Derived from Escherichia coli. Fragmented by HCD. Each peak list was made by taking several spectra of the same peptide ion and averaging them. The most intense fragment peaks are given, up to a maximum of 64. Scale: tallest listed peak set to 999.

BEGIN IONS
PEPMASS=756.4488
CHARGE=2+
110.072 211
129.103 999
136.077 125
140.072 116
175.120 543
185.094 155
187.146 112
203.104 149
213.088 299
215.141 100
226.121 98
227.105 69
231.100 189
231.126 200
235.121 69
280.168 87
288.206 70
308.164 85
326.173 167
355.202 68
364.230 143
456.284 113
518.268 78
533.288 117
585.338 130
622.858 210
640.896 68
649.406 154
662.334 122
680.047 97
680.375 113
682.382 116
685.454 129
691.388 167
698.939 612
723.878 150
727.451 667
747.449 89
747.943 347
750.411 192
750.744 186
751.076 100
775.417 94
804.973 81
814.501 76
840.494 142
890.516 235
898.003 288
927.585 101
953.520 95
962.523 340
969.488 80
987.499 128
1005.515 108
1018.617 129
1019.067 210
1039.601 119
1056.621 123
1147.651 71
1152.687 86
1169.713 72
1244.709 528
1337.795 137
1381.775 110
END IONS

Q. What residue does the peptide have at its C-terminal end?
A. R (arginine).

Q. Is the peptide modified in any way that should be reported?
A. Nope.

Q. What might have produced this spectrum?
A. DVKIEIEAIAVRR
Certainty: firm, 99%

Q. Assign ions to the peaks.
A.
ion	m/z
y(1)	175.12
b(3)-NH3	326.17
b(4)	456.28
b(5)	585.34
y(11)-NH3 2+	640.90
y(11) 2+	649.41
y(6)	685.45
y(12) 2+	698.94
parent-H2O 2+	747.45
parent-NH3 2+	747.94
y(7)	814.50
y(8)	927.59
y(9)-NH3	1039.60
y(9)	1056.62
y(10)-NH3	1152.69
y(10)	1169.71
b(12)	1337.80

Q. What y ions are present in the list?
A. y1, y6, y7, y8, y9, y10, y11 and y12.

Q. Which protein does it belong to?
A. 2-iminobutanoate/2-iminopropanoate deaminase (ridA, P0AF93), residues 116 to 128.

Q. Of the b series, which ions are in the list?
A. b4, b5 and b12.